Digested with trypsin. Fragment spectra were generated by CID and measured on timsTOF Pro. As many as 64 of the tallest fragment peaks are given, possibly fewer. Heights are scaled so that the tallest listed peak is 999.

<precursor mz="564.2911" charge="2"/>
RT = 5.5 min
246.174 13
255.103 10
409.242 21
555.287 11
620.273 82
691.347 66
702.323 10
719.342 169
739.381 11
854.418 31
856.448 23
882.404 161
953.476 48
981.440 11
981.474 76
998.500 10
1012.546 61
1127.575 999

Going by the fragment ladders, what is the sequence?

Precursor (2+) at m/z 564.2911: neutral mass 1126.568 Da.

Reading from the C-terminal end, the y series starts at water plus a proton (19.018):
y 409.242: +390.224 = an unassigned stretch
y 856.448: +447.206 = an unassigned stretch
y 1012.546: +156.098 = R
From the final y ion to the whole peptide (MH+): 115.03 = D

From the N-terminus, the b series, with one proton (1.007) as its origin:
b 620.273: +619.266 = an unassigned stretch
b 719.342: +99.069 = V
b 882.404: +163.062 = Y
b 981.474: +99.070 = V
From the last b ion to the whole peptide (MH+, less water): 128.09 = K

Across the two ladders, b 620.273 to the complement of y 856.448: 348.14 = an unassigned stretch

Sequence with mass gaps: DR(348.14 Da)VYVK.

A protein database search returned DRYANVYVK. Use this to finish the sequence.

Gap 348.14 -> YAN (348.143)
The whole peptide comes to 1126.577 Da, against 1126.568 measured.

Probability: 99%
Assigned peaks:
| m/z | ion |
|---|---|
| 255.103 | b2-NH3 |
| 409.242 | y3 |
| 555.287 | p-H2O^2+ |
| 620.273 | b5 |
| 691.347 | a6 |
| 702.323 | b6-NH3 |
| 719.342 | b6 |
| 856.448 | y7 |
| 882.404 | b7 |
| 953.476 | a8 |
| 981.474 | b8 |
| 1012.546 | y8 |
| 1127.575 | p |